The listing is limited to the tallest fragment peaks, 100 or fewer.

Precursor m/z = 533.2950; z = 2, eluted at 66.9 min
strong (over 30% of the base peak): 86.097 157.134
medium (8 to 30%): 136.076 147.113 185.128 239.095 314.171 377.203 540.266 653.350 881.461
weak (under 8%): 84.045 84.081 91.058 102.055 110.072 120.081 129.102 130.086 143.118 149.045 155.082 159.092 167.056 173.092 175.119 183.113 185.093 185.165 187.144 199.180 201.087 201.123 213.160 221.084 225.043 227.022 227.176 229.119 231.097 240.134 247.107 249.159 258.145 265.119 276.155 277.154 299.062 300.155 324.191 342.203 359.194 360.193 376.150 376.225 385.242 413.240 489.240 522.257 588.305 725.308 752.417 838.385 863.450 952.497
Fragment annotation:
  147.113 y1+ +K
  276.155 y2+ +E
  377.203 y3+ +T
  540.266 y4+ +Y
  653.350 y5+ +L
  752.417 y6+ +V
  881.461 y7+ +E
  952.497 y8+ +A
  185.128 b2+ +LA
  314.171 b3+ +E
  413.240 b4+ +V
  129.102 y1-H2O+
  130.086 y1-NH3+
  258.145 y2-H2O+
  359.194 y3-H2O+
  522.257 y4-H2O+
  863.450 y7-H2O+
  157.134 a2+
  385.242 a4+
  173.092 internal AE-CO
  185.165 internal VL-CO
  201.087 internal AE
  201.123 internal EV-CO
  213.160 internal VL
  229.119 internal EV
  231.097 internal TE
  247.107 internal YT-H2O
  249.159 internal LY-CO
  265.119 internal YT
  277.154 internal LY
  300.155 internal AEV
  324.191 internal EVL-H2O
  342.203 internal EVL
  376.225 internal VLY
  84.045 imm E-H2O
  84.081 imm K-NH3
  86.097 imm L/I
  102.055 imm E
  136.076 imm Y
Matches:
- LAEVLYTEK	high, 99%
Calculated monoisotopic mass: 1064.5754 Da
Cleavages seen: 8 of 8
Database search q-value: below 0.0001
Observed mass: 1064.575 Da
Order not shown by the fragments: none

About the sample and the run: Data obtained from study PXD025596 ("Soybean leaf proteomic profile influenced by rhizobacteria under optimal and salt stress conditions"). Sample origin: Glycine max. Sample details: material: leaf; setting: growth chamber, vermiculite; time: 28 days after planting. The peptides result from digestion with trypsin. Data were collected on Q Exactive HF.